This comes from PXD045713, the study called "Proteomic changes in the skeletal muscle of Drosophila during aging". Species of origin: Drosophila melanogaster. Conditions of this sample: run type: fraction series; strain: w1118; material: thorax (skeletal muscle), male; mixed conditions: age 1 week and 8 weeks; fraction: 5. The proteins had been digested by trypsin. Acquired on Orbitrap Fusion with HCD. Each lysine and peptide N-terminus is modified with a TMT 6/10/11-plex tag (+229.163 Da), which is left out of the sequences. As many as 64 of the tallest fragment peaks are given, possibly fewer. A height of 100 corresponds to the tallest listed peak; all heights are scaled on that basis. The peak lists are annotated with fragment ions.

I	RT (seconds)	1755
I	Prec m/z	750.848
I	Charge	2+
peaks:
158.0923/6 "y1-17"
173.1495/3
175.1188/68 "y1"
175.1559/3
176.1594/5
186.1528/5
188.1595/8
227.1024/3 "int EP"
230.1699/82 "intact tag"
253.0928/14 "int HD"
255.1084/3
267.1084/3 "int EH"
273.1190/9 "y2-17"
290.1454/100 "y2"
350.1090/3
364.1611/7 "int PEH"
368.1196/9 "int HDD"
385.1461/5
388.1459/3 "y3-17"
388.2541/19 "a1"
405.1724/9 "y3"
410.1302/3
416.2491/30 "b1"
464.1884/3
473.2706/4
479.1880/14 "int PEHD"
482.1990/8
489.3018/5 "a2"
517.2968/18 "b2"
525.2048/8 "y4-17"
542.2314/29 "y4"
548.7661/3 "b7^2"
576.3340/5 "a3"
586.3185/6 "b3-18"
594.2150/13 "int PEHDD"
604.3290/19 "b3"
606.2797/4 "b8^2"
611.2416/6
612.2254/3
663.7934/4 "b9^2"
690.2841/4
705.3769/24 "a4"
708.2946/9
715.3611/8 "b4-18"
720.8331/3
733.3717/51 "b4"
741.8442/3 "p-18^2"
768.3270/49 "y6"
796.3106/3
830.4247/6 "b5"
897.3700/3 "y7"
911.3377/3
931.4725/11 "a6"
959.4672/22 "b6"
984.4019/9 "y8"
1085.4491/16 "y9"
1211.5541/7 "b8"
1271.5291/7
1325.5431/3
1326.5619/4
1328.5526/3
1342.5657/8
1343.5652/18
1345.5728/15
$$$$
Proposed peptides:
1. WTSEPEHDDR: confident, 99%
PTMs: only the fixed ones; Formula: C61[13C]4H94N17[15N]O23; Calculated monoisotopic mass: 1499.6844 Da; Backbone bonds with an ion: 9 of 9; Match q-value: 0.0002; Protein: Cytochrome c1, heme protein, mitochondrial (Cyt-c1, Q9VRL0); Residues: 257-266; Species: Drosophila melanogaster; Residues the ladder does not order: none